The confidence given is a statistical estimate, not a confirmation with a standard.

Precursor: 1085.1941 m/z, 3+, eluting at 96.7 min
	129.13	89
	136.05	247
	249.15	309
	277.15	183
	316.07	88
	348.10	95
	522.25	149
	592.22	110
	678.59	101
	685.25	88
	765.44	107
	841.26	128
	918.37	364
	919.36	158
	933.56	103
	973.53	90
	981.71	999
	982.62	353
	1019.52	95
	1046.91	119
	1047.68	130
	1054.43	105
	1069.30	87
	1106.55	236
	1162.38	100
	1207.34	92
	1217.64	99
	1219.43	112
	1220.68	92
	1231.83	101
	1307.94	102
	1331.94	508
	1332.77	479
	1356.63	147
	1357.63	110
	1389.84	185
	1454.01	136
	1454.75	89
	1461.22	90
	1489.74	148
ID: IYAEDPD[Dehydrated]NNFMPGAGPLLHLSTPPSDVFTR (very weak)
Annotated peaks:
ion	m/z
y19^2	981.71
y25^2	1331.94
y8	918.37
a2	249.15
imm Y	136.05
y10	1106.55
b2	277.15
y8 iso1	919.36
y4	522.25
y12	1356.63
y27^2	1454.01
y20^2	1046.91
b5	592.22
y12 iso1	1357.63
b3	348.10
y9	1019.52

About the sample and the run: Organism: Xenopus laevis. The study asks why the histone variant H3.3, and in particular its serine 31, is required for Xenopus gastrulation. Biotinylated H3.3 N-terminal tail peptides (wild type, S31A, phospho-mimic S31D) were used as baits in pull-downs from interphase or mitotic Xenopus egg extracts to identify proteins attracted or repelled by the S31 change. Enzymatic digestion was performed using trypsin. The peptide ions were fragmented by HCD; the mass spectrometer was Orbitrap Fusion. Fragment masses are of low resolution, good to about 0.5 m/z.